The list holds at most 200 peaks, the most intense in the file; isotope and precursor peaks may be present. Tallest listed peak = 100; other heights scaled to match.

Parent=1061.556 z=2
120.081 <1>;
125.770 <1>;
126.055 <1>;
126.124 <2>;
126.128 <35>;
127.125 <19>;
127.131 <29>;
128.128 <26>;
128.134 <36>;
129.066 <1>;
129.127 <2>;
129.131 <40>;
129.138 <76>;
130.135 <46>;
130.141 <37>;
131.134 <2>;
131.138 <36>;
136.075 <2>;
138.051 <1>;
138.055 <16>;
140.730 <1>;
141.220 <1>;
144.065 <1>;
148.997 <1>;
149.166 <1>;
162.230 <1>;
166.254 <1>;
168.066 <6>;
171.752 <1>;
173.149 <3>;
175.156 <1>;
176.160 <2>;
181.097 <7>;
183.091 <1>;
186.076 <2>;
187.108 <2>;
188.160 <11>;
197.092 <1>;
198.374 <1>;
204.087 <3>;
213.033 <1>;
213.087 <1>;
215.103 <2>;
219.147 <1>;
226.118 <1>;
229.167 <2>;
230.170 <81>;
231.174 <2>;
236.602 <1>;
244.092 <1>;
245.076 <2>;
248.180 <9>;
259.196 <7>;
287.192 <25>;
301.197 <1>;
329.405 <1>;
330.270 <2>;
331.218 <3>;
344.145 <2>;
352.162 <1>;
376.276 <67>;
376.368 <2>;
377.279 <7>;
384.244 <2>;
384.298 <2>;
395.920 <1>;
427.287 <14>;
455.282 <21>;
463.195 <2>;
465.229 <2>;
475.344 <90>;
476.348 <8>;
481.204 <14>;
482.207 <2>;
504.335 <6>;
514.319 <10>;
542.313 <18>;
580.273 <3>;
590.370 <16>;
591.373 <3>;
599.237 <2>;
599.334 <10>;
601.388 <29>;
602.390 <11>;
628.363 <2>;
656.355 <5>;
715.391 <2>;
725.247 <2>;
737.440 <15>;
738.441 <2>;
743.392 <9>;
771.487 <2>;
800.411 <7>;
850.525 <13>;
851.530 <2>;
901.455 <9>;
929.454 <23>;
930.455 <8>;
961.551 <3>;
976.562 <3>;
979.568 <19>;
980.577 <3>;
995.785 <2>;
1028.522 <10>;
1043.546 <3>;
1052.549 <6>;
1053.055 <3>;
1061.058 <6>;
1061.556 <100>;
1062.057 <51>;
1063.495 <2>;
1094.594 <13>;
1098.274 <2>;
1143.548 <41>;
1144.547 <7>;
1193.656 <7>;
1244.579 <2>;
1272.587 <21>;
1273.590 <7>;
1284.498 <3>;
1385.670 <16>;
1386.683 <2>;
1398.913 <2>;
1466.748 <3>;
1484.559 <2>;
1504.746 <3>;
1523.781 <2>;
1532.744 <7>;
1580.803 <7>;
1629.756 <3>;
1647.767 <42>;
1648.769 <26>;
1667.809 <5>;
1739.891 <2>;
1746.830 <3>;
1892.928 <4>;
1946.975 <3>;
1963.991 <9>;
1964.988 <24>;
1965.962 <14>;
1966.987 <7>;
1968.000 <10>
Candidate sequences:
  [TMT6plex]-GPASGGSGEVDELFDVK[TMT6plex] - secure, 99%
PTMs: a TMT 6/10/11-plex tag on the N-terminus and a TMT 6/10/11-plex tag on K17; Cleavages seen: 16 of 16; Cleavage: one end was not made by the enzyme; Order taken from the database: none
Assignments:
- 120.081: Imm-F
- 126.124: reporter
- 126.128: reporter
- 127.125: reporter
- 127.131: reporter
- 128.128: reporter
- 128.134: reporter
- 129.127: reporter
- 129.131: reporter
- 129.138: reporter
- 130.135: reporter
- 130.141: reporter
- 131.134: reporter
- 131.138: reporter
- 187.108: internal-VD-CO
- 215.103: internal-VD
- 230.170: tag ion
- 231.174: tag ion 13C
- 245.076: internal-DE
- 259.196: a(1)
- 287.192: b(1)
- 344.145: internal-EVD
- 376.276: y(1)
- 377.279: y(1) 13C
- 384.244: b(2)
- 427.287: a(3)
- 455.282: b(3)
- 475.344: y(2)
- 476.348: y(2) 13C
- 514.319: a(4)
- 542.313: b(4)
- 590.370: y(3)
- 591.373: y(3) 13C
- 599.334: b(5)
- 628.363: a(6)
- 656.355: b(6)
- 715.391: a(7)
- 737.440: y(4)
- 738.441: y(4) 13C
- 743.392: b(7)
- 800.411: b(8)
- 850.525: y(5)
- 851.530: y(5) 13C
- 901.455: a(9)
- 929.454: b(9)
- 930.455: b(9) 13C
- 961.551: y(6)-H2O
- 979.568: y(6)
- 980.577: y(6) 13C
- 1028.522: b(10)
- 1052.549: precursor-H2O²⁺
- 1053.055: precursor-H2O²⁺ 13C
- 1061.556: precursor²⁺
- 1062.057: precursor²⁺ 13C
- 1094.594: y(7)
- 1143.548: b(11)
- 1144.547: b(11) 13C
- 1193.656: y(8)
- 1272.587: b(12)
- 1273.590: b(12) 13C
- 1385.670: b(13)
- 1386.683: b(13) 13C
- 1466.748: y(11)
- 1504.746: a(14)
- 1523.781: y(12)
- 1532.744: b(14)
- 1580.803: y(13)
- 1629.756: b(15)-H2O
- 1647.767: b(15)
- 1648.769: b(15) 13C
- 1746.830: b(16)

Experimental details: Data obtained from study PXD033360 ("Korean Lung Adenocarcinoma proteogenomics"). Sample: Homo sapiens. Conditions of this sample: material: lung tissue; clinical group: never-smoker lung adenocarcinoma without EGFR or ALK alteration; extract: tryptic peptides, high-pH reversed-phase fraction, global proteome; fraction: 23. Digestion was done with trypsin. Instrument: Q Exactive; fragmentation: HCD.